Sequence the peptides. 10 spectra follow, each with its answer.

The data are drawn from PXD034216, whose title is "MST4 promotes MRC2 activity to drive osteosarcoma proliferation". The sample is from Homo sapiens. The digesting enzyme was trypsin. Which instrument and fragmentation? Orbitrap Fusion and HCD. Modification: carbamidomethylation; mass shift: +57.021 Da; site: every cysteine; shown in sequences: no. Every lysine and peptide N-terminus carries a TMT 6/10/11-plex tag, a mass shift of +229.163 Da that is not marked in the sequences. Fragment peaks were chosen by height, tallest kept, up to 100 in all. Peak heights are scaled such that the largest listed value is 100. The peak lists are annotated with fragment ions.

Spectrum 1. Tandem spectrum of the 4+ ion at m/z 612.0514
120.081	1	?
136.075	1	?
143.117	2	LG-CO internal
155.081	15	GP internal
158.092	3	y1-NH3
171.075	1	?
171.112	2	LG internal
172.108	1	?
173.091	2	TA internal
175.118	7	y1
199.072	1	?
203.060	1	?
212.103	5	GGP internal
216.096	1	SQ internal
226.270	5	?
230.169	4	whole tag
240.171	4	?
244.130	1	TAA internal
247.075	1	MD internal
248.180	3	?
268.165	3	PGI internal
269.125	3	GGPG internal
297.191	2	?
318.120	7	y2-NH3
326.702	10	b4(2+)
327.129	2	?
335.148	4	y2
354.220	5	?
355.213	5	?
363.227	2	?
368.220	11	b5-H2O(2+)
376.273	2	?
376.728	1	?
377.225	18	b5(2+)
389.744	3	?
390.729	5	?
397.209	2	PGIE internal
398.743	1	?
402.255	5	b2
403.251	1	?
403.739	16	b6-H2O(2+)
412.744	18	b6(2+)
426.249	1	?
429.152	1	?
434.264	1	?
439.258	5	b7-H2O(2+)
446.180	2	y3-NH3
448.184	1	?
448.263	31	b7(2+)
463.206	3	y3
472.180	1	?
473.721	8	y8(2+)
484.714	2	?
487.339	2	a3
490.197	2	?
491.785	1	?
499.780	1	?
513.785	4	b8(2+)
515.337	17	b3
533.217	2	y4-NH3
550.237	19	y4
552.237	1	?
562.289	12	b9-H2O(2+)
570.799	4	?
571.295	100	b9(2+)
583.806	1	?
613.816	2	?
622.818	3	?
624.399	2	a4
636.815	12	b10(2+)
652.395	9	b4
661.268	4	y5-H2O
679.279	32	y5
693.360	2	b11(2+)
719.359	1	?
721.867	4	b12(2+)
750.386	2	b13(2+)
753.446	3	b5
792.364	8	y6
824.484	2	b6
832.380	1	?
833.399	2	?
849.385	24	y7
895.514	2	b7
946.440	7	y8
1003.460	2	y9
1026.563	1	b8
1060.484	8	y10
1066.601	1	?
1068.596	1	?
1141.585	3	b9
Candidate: TAIHTAAMDMLGGPGIESQCR [0.99]
Error: -2.0 ppm | Share of listed intensity explained: 86% | From protein: Hydroxysteroid dehydrogenase-like protein 2 (HSDL2, Q6YN16) | Stretches of unproven order: T1-A2

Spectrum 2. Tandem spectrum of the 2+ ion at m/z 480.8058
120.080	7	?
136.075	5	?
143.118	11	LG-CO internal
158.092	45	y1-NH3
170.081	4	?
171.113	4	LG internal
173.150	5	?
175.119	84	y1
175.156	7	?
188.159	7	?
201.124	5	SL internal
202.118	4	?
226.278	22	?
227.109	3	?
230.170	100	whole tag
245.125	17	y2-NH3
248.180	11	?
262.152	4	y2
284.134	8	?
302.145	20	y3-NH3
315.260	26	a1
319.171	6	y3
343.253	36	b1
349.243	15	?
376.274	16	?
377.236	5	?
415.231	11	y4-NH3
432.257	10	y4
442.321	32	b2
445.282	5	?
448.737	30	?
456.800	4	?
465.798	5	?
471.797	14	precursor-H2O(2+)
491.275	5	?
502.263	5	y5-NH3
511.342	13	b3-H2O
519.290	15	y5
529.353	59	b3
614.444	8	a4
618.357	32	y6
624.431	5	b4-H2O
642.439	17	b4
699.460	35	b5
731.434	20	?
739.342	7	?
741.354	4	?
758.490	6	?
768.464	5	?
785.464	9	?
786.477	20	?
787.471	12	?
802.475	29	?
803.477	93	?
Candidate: LVSLGSR [0.99]
Error: +0.4 ppm | Share of listed intensity explained: 62% | Stretches of unproven order: none

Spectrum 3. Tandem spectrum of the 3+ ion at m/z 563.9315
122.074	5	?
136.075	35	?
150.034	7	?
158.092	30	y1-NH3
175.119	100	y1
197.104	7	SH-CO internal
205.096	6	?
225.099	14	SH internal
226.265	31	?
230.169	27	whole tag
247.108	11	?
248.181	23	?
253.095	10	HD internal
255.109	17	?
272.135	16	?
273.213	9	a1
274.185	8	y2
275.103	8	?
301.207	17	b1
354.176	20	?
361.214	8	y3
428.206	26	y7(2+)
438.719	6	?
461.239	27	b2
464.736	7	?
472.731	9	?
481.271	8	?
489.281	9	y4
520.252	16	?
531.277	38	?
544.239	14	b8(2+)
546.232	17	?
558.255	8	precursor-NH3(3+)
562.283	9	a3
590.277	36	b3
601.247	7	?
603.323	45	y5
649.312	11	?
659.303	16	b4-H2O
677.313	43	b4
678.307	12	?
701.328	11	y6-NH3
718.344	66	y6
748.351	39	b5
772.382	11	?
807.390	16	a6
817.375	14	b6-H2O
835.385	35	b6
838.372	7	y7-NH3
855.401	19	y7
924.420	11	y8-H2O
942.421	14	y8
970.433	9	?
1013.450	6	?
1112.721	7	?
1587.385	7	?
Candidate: ACESASHDNQSVR [0.99]
Error: -0.7 ppm | Share of listed intensity explained: 66% | From protein: tRNA methyltransferase 10 homolog A (TRMT10A, Q8TBZ6) | Stretches of unproven order: none

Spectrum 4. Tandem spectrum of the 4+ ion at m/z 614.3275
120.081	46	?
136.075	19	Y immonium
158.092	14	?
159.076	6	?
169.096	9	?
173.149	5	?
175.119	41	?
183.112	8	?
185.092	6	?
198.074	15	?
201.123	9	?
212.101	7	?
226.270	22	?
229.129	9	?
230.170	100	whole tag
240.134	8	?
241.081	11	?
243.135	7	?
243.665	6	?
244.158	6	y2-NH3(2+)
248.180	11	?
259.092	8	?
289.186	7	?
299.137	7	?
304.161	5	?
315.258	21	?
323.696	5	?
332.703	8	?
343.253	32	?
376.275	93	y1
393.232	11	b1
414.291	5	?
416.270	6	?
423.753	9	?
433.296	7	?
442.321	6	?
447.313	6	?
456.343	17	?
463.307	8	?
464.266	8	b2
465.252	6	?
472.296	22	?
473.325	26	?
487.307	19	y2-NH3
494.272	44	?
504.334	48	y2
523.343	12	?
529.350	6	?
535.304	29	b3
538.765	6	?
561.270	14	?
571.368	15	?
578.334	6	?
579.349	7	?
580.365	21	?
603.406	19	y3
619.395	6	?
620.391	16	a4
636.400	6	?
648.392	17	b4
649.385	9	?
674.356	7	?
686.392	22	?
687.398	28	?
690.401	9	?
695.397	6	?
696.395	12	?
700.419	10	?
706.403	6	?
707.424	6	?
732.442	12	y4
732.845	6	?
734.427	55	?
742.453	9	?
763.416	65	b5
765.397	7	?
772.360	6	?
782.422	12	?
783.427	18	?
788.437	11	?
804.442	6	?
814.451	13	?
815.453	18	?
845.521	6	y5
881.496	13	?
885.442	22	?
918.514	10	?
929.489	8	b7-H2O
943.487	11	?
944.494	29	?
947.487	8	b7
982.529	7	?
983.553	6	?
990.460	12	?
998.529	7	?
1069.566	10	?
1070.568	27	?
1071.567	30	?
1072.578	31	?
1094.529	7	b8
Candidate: YAAIDPSM(ox)VSAEELEVQK [0.99]
Error: +1.8 ppm | Share of listed intensity explained: 31% | From protein: Maspardin (SPG21, Q9NZD8) | Stretches of unproven order: P6-S7, V9-E13

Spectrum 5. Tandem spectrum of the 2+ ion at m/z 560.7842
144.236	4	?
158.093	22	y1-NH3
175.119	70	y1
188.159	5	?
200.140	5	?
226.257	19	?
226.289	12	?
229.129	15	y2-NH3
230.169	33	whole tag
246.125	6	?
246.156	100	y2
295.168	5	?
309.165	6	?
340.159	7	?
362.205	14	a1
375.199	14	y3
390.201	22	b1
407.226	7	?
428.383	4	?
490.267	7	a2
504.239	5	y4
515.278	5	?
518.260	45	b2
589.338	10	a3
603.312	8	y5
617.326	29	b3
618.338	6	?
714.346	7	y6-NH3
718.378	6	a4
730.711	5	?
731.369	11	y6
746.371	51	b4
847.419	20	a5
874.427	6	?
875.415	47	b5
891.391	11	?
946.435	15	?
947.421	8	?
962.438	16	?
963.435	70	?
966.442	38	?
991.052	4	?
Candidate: CQVEEAR [0.99]
Error: -0.6 ppm | Share of listed intensity explained: 67% | From protein: Structural maintenance of chromosomes flexible hinge domain-containing protein 1 (SMCHD1, A6NHR9) | Stretches of unproven order: none

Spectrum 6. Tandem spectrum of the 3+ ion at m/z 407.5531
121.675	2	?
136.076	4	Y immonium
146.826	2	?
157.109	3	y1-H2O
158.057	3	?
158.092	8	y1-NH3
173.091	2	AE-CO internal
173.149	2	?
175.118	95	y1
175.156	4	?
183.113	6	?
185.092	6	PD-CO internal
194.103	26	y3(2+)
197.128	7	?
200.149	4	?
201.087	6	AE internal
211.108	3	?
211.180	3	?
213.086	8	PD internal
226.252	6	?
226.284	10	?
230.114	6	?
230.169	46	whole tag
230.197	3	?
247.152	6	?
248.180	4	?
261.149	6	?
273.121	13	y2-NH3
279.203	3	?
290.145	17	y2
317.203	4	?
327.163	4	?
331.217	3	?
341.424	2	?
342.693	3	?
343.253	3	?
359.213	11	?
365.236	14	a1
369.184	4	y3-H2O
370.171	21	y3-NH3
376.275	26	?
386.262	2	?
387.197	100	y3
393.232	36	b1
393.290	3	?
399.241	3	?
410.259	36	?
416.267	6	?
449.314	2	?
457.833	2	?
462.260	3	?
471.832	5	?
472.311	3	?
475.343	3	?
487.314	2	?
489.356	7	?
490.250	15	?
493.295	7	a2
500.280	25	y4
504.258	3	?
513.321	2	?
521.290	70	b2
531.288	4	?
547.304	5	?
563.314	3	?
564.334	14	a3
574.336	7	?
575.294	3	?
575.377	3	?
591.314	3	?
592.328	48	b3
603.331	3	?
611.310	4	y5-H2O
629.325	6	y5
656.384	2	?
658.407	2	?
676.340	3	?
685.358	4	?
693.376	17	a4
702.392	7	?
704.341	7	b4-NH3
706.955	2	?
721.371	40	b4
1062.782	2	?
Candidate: YQAEIPDR [0.99]
Error: -2.1 ppm | Share of listed intensity explained: 69% | From protein: Metastasis-associated protein MTA2 (MTA2, O94776) | Stretches of unproven order: none

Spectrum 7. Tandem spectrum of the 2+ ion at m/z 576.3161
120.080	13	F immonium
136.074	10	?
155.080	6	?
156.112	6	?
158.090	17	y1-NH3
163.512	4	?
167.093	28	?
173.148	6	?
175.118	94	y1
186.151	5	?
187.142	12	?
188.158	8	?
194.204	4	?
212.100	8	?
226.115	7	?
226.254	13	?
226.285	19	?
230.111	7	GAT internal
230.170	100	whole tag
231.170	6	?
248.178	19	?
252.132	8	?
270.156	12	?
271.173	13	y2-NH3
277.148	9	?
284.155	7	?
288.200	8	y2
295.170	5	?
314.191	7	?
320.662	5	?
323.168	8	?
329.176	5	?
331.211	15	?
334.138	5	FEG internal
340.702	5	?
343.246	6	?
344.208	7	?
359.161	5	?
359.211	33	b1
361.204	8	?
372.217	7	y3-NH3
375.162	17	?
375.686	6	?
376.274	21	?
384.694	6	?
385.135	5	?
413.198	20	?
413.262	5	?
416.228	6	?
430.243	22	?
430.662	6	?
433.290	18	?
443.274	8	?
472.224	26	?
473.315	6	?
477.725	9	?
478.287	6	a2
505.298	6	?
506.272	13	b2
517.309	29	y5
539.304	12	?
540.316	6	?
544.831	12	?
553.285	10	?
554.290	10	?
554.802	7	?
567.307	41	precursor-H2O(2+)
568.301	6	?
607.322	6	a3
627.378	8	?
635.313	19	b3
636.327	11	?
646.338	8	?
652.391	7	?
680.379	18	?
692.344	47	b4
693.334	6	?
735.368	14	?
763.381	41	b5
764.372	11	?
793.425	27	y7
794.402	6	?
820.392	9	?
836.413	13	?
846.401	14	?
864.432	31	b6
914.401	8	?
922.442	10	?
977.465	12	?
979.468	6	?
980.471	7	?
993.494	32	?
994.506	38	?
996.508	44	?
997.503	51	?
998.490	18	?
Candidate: EFEGATLR [0.99]
Error: -0.8 ppm | Share of listed intensity explained: 39% | From protein: Amyloid beta precursor protein binding family B member 2 (APBB2, Q92870) | Stretches of unproven order: none

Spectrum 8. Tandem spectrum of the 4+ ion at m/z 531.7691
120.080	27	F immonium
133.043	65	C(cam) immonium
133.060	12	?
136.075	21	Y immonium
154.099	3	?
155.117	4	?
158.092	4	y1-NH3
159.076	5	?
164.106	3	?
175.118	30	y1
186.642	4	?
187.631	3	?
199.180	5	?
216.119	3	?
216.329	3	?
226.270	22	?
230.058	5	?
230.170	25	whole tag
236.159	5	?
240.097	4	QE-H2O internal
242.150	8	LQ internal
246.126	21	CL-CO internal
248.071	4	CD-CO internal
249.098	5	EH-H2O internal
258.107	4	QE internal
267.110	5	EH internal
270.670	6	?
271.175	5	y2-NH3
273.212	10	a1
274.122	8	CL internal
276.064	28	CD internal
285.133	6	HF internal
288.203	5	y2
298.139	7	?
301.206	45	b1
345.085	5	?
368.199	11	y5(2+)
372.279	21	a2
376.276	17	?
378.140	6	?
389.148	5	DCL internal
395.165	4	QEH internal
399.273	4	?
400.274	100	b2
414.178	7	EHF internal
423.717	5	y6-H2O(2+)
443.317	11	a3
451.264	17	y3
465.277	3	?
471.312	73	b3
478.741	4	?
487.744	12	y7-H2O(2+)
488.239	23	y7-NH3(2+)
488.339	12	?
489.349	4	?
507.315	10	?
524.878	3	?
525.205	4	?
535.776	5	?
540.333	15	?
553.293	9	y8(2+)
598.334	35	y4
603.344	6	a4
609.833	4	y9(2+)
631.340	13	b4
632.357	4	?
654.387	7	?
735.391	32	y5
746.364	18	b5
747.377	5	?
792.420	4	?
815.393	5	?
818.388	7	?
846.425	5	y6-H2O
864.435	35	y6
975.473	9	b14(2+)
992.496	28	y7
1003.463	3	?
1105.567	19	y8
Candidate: AVACDCLLQEHFYLR [0.99]
Error: -1.0 ppm | Share of listed intensity explained: 79% | From protein: Large ribosomal subunit protein mL65 (MRPS30, Q9NP92) | Stretches of unproven order: none

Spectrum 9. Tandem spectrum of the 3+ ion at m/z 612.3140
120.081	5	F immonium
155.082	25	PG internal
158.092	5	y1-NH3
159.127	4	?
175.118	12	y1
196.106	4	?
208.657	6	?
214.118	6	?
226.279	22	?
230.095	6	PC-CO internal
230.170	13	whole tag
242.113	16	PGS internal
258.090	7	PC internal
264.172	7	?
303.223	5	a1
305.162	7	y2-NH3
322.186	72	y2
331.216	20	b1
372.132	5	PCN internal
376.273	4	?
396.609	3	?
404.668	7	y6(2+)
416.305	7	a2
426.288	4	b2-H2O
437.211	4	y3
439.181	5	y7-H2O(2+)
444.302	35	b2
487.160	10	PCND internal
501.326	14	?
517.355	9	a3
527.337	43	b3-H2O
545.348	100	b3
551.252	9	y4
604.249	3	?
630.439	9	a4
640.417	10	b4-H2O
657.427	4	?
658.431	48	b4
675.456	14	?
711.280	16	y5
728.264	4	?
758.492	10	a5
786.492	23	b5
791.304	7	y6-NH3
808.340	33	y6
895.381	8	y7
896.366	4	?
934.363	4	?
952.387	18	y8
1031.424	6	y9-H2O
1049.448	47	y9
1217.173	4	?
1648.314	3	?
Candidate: TITLQPGSPCNDFR [0.99]
Error: -2.4 ppm | Share of listed intensity explained: 86% | From protein: Disintegrin and metalloproteinase domain-containing protein 10 (ADAM10, O14672) | Stretches of unproven order: none

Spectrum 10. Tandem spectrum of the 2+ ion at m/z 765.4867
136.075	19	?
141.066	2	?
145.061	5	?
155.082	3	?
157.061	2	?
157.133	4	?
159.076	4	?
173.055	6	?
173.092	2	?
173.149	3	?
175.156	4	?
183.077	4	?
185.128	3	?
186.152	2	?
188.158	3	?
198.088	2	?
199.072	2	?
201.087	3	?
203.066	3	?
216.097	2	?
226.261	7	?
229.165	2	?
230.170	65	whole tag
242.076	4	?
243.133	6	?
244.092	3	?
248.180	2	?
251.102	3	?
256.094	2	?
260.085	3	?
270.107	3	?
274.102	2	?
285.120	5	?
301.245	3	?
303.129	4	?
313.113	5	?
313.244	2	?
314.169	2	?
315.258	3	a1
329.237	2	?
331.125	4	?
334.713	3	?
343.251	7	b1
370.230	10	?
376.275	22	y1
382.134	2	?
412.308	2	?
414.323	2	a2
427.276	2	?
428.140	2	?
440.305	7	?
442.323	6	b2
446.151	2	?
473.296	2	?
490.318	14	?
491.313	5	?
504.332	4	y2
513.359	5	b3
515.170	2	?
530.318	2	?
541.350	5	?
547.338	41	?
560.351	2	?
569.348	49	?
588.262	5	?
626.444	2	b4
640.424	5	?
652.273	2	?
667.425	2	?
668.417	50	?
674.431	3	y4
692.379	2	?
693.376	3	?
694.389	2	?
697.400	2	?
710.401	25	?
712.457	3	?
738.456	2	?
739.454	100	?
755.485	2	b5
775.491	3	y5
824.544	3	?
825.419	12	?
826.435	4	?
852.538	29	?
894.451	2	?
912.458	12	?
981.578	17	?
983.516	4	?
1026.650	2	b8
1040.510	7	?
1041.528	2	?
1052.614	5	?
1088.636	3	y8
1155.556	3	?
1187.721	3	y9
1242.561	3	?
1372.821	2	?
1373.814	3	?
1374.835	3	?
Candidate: LVALETGIQK [0.90]
Error: -0.4 ppm | Share of listed intensity explained: 18% | From protein: Pleckstrin homology-like domain family B member 1 (PHLDB1, Q86UU1) | Stretches of unproven order: G7-I8